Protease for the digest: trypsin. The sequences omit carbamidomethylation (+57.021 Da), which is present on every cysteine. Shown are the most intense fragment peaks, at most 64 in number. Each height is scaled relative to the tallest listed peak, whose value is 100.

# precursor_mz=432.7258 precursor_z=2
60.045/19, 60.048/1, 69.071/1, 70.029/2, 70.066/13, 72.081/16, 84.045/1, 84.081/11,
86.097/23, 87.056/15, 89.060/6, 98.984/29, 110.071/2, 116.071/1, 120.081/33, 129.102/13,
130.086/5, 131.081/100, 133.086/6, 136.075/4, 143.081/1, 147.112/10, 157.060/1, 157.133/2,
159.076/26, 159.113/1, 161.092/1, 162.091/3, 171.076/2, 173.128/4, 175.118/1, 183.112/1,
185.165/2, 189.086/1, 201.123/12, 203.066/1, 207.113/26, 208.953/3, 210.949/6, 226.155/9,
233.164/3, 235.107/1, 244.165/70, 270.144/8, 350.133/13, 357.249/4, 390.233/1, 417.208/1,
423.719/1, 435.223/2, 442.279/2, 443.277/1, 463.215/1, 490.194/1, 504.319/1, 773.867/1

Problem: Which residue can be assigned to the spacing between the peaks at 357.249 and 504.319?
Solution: The step is 147.070; phenylalanine (F) has residue mass 147.068 and matches it.

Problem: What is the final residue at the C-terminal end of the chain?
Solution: Lysine, written K.

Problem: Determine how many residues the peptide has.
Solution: The peptide is 8 residues long.

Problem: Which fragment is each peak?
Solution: 147.11: y1; 244.17: y2; 357.25: y3; 504.32: y4; 159.08: b2; 129.10: y1-H2O; 130.09: y1-NH3; 226.16: y2-H2O; 490.19: b5-H2O; 60.05: a1; 131.08: a2; 423.72: parent-H2O^2+; 203.07: int. SD; 350.13: int. SDF; 463.22: int. SDFI; 70.07: immonium P; 84.08: immonium K-NH3; 86.10: immonium L/I; 120.08: immonium F

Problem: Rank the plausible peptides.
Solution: SASDFIPK - secure

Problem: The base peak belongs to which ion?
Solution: m/z: 131.081 | Ion: a2 | Description: the first 2 residues (SA), charge 1+, minus CO

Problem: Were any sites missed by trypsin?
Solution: None present.